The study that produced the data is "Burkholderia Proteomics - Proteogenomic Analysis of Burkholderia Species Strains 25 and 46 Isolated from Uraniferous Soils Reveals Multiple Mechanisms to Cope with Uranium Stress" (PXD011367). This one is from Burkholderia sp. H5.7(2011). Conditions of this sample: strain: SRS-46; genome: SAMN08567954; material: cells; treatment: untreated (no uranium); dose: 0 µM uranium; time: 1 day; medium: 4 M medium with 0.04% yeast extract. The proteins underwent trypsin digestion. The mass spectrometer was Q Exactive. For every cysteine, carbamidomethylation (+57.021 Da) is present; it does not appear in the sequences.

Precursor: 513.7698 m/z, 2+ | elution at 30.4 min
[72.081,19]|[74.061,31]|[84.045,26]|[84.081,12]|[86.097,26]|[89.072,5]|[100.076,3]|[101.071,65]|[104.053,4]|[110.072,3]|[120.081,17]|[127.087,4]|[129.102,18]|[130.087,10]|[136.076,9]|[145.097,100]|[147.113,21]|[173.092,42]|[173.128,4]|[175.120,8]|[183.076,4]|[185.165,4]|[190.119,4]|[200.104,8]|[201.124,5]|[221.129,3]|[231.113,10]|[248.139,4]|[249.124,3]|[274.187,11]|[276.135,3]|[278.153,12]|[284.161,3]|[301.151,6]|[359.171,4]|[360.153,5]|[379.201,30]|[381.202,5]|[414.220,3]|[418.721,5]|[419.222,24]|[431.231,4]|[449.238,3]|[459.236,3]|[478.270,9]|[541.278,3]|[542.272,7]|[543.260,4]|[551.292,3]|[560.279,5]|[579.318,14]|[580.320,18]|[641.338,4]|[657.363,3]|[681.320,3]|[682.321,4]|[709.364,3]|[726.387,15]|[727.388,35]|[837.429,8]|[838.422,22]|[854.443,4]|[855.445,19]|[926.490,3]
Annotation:
72.08: imm(V)
74.06: a1
84.05: imm(Q-NH3)
84.08: imm(K-NH3)
101.07: imm(Q)
104.05: imm(M)
120.08: imm(F)
129.10: y1-H2O
130.09: y1-NH3
145.10: a2
147.11: y1
173.09: b2
173.13: internal-TV-CO
200.10: internal-AQ
201.12: internal-TV
221.13: internal-FT-CO
231.11: internal-FT-H2O
248.14: internal-QF-CO
249.12: internal-FT
276.14: internal-QF
278.15: y2
301.15: b3
379.20: y3
418.72: y7-H2O++
449.24: internal-FTVT
478.27: y4
579.32: y5
709.36: y6-NH3
726.39: y6
854.44: y7
Proposed sequence: TAQFTVTMK [0.99]
Precursor mass error: +3.4 ppm
Share of listed intensity explained: 65%
Cleavages seen: 7 of 8
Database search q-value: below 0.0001
Order taken from the database: T1-A2